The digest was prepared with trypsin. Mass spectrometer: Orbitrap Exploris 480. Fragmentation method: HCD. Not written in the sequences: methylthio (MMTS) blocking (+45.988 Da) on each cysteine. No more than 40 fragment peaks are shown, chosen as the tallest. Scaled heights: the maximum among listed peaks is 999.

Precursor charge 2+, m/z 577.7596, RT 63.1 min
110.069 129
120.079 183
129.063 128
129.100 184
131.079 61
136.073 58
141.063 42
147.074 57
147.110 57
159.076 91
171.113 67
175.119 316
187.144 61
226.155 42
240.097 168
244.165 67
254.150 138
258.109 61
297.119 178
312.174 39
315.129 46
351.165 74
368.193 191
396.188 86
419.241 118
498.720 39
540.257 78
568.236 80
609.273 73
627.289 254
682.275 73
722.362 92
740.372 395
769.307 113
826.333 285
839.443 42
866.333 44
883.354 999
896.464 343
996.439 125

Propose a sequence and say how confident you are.
GTLGGSNCPFR, probability 99%

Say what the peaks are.
120.079: F immonium
131.079: a2+
141.063: b2-H2O+
159.076: b2+
171.113: LG internal
175.119: y1+
244.165: a3+
254.150: b3-H2O+
368.193: b5-H2O+
419.241: y3+
498.720: y9++
568.236: y4+
682.275: y5+
769.307: y6+
826.333: y7+
866.333: y8-NH3+
883.354: y8+
996.439: y9+

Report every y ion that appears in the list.
y1, y3, y4, y5, y6, y7, y8 and y9.

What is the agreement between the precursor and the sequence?
Against the calculated m/z of 577.7577, the error is +3.3 ppm.

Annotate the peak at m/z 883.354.
m/z 883.354 = y8+; the last 8 residues (GGSNCPFR), charge 1+.

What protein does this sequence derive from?
Heme oxygenase 2 (Hmox2, P23711), residues 274 to 284.